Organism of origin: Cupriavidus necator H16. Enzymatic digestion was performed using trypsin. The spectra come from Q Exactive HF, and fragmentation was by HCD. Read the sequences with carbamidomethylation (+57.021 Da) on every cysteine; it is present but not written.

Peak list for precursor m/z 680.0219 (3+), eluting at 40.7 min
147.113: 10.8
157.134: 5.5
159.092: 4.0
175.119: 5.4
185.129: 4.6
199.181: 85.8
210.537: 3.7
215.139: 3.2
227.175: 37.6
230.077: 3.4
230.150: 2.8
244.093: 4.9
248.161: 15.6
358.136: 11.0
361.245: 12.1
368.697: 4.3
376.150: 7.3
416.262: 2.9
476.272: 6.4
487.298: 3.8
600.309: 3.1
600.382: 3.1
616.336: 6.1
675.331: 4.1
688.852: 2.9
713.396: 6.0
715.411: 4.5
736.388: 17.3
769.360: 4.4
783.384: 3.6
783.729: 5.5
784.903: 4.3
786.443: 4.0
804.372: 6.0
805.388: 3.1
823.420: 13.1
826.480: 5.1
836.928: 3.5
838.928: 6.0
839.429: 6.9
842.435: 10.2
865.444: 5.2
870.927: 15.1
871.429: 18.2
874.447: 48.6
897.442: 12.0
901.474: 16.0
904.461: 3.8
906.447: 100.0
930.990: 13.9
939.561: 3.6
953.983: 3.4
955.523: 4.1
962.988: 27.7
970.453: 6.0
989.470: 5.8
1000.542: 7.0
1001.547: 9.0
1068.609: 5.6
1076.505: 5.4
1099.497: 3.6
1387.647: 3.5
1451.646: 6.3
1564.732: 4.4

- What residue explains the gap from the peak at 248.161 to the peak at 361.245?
  Peak-to-peak difference 113.084; matches leucine or isoleucine (L/I), residue mass 113.084.

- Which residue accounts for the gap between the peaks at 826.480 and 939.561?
  They sit 113.081 apart, and that matches leucine or isoleucine (L/I) (residue mass 113.084).

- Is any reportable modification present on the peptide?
  Yes, list oxidation on M11.

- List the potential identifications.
  ILAGDRVTLEM(+15.99)SPYDLTK
Conf.: near certain, 99%
Other contenders: none

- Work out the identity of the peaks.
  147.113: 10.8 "y1"
157.134: 5.5 "int(LA-28)"
159.092: 4.0 "unassigned"
175.119: 5.4 "unassigned"
185.129: 4.6 "int(LA)"
199.181: 85.8 "a2"
210.537: 3.7 "unassigned"
215.139: 3.2 "int(TL)"
227.175: 37.6 "b2"
230.077: 3.4 "unassigned"
230.150: 2.8 "y2-18"
244.093: 4.9 "int(AGD)"
248.161: 15.6 "y2"
358.136: 11.0 "unassigned"
361.245: 12.1 "y3"
368.697: 4.3 "y6^2"
376.150: 7.3 "int(PYD)"
416.262: 2.9 "unassigned"
476.272: 6.4 "y4"
487.298: 3.8 "unassigned"
600.309: 3.1 "unassigned"
600.382: 3.1 "unassigned"
616.336: 6.1 "unassigned"
675.331: 4.1 "unassigned"
688.852: 2.9 "unassigned"
713.396: 6.0 "unassigned"
715.411: 4.5 "unassigned"
736.388: 17.3 "y6"
769.360: 4.4 "unassigned"
783.384: 3.6 "unassigned"
783.729: 5.5 "unassigned"
784.903: 4.3 "y13^2"
786.443: 4.0 "unassigned"
804.372: 6.0 "unassigned"
805.388: 3.1 "unassigned"
823.420: 13.1 "y7"
826.480: 5.1 "b8"
836.928: 3.5 "unassigned"
838.928: 6.0 "y15-64^2"
839.429: 6.9 "y15-64^2 iso1"
842.435: 10.2 "unassigned"
865.444: 5.2 "unassigned"
870.927: 15.1 "y15^2"
871.429: 18.2 "y15^2 iso1"
874.447: 48.6 "y16-64^2"
897.442: 12.0 "y16-18^2"
901.474: 16.0 "unassigned"
904.461: 3.8 "unassigned"
906.447: 100.0 "y16^2"
930.990: 13.9 "y17-64^2"
939.561: 3.6 "b9"
953.983: 3.4 "y17-18^2"
955.523: 4.1 "unassigned"
962.988: 27.7 "y17^2"
970.453: 6.0 "y8"
989.470: 5.8 "unassigned"
1000.542: 7.0 "unassigned"
1001.547: 9.0 "unassigned"
1068.609: 5.6 "b10"
1076.505: 5.4 "unassigned"
1099.497: 3.6 "y9"
1387.647: 3.5 "unassigned"
1451.646: 6.3 "unassigned"
1564.732: 4.4 "unassigned"
Looks chimeric with: NDQVDADIAGALR (2+), giving 175.119 = y1; 230.077 = b2; 358.136 = b3; 416.262 = y4; 487.298 = y5; 600.382 = y6; 715.411 = y7; 786.443 = y8; 901.474 = y9; 1000.542 = y10